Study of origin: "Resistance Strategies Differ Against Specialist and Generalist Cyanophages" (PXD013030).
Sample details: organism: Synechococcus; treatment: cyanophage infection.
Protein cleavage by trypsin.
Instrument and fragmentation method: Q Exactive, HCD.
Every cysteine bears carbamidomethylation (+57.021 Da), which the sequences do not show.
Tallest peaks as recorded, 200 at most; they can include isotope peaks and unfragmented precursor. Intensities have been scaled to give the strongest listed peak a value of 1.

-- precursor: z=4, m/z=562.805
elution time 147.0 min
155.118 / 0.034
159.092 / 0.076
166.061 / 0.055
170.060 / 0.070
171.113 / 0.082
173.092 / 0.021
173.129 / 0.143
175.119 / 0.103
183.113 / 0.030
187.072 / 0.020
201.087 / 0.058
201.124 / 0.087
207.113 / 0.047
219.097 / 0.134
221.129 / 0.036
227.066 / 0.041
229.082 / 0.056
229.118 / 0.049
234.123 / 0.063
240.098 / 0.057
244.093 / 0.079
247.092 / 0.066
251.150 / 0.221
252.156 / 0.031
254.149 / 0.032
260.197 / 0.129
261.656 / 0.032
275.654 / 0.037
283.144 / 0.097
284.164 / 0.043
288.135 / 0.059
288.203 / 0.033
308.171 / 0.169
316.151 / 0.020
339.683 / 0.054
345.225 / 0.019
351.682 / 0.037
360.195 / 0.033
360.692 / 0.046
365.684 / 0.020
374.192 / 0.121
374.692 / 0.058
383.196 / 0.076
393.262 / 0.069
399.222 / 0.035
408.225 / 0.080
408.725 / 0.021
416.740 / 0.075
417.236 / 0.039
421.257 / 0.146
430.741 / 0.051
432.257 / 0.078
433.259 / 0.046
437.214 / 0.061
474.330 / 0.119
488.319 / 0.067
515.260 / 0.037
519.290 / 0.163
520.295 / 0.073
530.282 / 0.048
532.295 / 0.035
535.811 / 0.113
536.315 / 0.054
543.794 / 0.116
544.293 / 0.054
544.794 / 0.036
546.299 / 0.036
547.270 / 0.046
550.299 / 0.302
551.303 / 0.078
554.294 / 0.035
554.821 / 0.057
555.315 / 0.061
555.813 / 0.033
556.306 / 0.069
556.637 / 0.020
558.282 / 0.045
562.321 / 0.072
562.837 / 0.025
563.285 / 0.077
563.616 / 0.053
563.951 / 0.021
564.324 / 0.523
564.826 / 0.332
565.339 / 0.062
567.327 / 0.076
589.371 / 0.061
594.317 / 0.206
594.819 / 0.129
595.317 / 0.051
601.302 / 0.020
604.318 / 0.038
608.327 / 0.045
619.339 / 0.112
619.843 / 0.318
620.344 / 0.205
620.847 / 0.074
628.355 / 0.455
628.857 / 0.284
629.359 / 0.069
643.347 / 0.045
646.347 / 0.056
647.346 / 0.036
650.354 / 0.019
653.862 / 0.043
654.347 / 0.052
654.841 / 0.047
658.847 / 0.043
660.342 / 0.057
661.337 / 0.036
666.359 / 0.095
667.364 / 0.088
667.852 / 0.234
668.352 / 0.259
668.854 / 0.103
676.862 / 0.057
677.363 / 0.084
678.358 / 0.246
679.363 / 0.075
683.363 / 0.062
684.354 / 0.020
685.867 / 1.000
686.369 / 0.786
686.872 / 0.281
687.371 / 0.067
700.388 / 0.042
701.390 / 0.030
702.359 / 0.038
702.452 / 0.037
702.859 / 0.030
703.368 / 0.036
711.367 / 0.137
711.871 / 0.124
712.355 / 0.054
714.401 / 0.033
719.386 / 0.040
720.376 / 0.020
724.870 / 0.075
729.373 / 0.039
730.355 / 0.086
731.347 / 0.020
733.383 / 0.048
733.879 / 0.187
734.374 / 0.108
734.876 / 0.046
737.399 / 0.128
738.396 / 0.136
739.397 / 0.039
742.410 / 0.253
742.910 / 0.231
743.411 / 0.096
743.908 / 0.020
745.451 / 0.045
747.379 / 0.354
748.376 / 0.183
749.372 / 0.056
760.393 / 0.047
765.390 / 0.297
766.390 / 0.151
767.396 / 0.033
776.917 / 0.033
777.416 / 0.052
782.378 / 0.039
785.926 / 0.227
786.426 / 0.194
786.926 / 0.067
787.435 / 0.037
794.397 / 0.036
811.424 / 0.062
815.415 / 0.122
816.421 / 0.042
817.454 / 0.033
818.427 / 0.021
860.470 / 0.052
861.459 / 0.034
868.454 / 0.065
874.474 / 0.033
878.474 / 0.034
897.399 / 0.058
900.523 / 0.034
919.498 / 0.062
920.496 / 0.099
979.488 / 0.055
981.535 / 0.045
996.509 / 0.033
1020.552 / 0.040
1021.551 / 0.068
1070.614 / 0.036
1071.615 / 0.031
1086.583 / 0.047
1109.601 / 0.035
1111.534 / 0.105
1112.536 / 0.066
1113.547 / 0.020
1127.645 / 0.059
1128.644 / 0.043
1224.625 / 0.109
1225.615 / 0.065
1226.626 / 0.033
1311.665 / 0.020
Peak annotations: 171.113 [GL internal], 173.129 [SL-CO internal], 183.113 [SL-H2O internal], 201.124 [SL internal], 229.118 [LD internal], 244.093 [DQ internal], 251.150 [b2+], 252.156 [b2+ isotope], 260.197 [y2+], 275.654 [b5++], 308.171 [b3+], 316.151 [SLD internal], 339.683 [b6++], 374.192 [b7-H2O++], 374.692 [b7-H2O++ isotope], 383.196 [b7++], 393.262 [a4+], 421.257 [b4+], 430.741 [y7++], 437.214 [HGLE internal], 474.330 [y4+], 535.811 [y9++], 536.315 [y9++ isotope], 550.299 [b5+], 551.303 [b5+ isotope], 555.315 [y10-H2O++], 555.813 [y10-H2O++ isotope], 619.843 [y11-NH3++], 620.344 [y11-NH3++ isotope], 620.847 [y11-NH3++ 2nd isotope], 628.355 [y11++], 628.857 [y11++ isotope], 629.359 [y11++ 2nd isotope], 660.342 [b6-H2O+], 661.337 [b6-NH3+], 676.862 [y12-H2O++], 677.363 [y12-H2O++ isotope], 678.358 [b6+], 679.363 [b6+ isotope], 685.867 [y12++], 686.369 [y12++ isotope], 686.872 [y12++ 2nd isotope], 687.371 [y12++ 3rd isotope], 737.399 [a7+], 742.410 [y13++], 742.910 [y13++ isotope], 743.411 [y13++ 2nd isotope], 743.908 [y13++ 3rd isotope], 745.451 [y6+], 747.379 [b7-H2O+], 748.376 [b7-H2O+ isotope], 765.390 [b7+], 766.390 [b7+ isotope], 767.396 [b7+ 2nd isotope], 776.917 [y14-H2O++], 777.416 [y14-NH3++], 785.926 [y14++], 786.426 [y14++ isotope], 786.926 [y14++ 2nd isotope], 878.474 [b8+], 1070.614 [y9+], 1071.615 [y9+ isotope], 1127.645 [y10+], 1128.644 [y10+ isotope]
Potential peptides:
  IHGLEQSLDQGPLDRDTLIK, 99%
Formula: C97H162N28O33
Calculated monoisotopic mass: 2247.1859 Da
Intensity explained: 51%
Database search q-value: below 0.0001
Order not shown by the fragments: I1-H2, P12-L13, R15-D16, T17-L18, I19-K20